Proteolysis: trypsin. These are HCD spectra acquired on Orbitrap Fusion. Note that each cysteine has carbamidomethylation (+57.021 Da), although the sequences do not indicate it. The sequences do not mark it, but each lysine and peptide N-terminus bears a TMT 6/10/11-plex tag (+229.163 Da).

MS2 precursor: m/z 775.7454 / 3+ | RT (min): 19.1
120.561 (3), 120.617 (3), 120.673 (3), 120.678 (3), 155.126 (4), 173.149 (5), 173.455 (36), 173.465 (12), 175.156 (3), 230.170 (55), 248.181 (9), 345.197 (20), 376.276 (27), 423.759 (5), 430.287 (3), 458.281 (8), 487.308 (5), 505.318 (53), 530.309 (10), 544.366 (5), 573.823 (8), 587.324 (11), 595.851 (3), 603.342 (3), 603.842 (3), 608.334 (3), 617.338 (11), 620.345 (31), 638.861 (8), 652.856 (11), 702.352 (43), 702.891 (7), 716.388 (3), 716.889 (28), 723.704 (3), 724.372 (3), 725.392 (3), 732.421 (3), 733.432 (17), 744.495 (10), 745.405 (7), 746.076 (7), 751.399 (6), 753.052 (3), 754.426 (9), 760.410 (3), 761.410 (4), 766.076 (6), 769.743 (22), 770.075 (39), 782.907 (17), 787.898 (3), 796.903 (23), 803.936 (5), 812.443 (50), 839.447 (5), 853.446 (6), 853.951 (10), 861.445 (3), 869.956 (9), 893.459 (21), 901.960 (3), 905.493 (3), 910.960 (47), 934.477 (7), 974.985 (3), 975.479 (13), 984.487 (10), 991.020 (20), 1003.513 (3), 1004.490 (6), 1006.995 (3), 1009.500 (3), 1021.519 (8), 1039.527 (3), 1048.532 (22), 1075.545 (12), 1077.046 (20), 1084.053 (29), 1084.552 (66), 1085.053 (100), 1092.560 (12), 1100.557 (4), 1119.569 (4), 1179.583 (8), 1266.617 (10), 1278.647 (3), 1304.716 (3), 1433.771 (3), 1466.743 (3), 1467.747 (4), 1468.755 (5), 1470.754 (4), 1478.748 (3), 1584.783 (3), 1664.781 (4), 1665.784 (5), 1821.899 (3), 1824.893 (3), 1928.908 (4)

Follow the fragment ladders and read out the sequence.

For the precursor at m/z 775.7454 in charge state 3+, the neutral mass is 2324.214 Da.

y ions: C-terminus first, starting mass water plus a proton (19.018):
y1 376.276: +357.258 = K(+229.16)
y2 505.318: +129.042 = E
y3 620.345: +115.027 = D
y4 733.432: +113.087 = L/I
y5 893.459: +160.027 = C(+57.02)
y6 1021.519: +128.060 = Q
y7 1092.560: +71.041 = A
y8 1179.583: +87.023 = S
y9 1266.617: +87.034 = S
Delta (MH+ - last y): 1058.60 = an unread stretch

Start at 1.007 (a proton) and follow the b series from the N-terminus:
b1 345.197: +344.190 = D with the terminal +229.16
b2 458.281: +113.084 = L/I
b3 587.324: +129.043 = E
b4 702.352: +115.028 = D
b 1304.716: +602.364 = an unread stretch

Across the two ladders, b 702.352 to the complement of y 1266.617: 357.26 = K(+229.16)

Matched to DLEDKSSAQCIDEK, 2324.214 Da calc. Caveat: nothing in these steps tells L from I.

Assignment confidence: 99%
Explained peaks: 230.17 is tag ion; 505.32 is y(2); 812.44 is y(10)^2+; 910.96 is b(12)^2+; 702.35 is b(4); 770.08 is prec-17^3+; 620.35 is y(3); 716.89 is b(9)^2+; 376.28 is y(1); 796.90 is b(10)^2+; 769.74 is prec-18^3+; 893.46 is y(5); 345.20 is b(1); 991.02 is y(13)^2+; 733.43 is y(4); 975.48 is b(13)^2+; 1092.56 is y(7); 587.32 is b(3); 617.34 is b(7)^2+; 652.86 is b(8)^2+; 530.31 is b(5)^2+; 853.95 is b(11)^2+ iso1; 1266.62 is y(9); 869.96 is y(11)^2+; 573.82 is b(6)^2+; 1021.52 is y(6); 458.28 is b(2); 1179.58 is y(8); 934.48 is y(12)^2+; 853.45 is b(11)^2+; 1004.49 is y(6)-17; 803.94 is y(10)-17^2+; 487.31 is y(2)-18; 1304.72 is b(8); 1003.51 is y(6)-18; 430.29 is a(2); 901.96 is b(12)-18^2+; 861.45 is y(11)-17^2+; 608.33 is b(7)-18^2+; 787.90 is b(10)-18^2+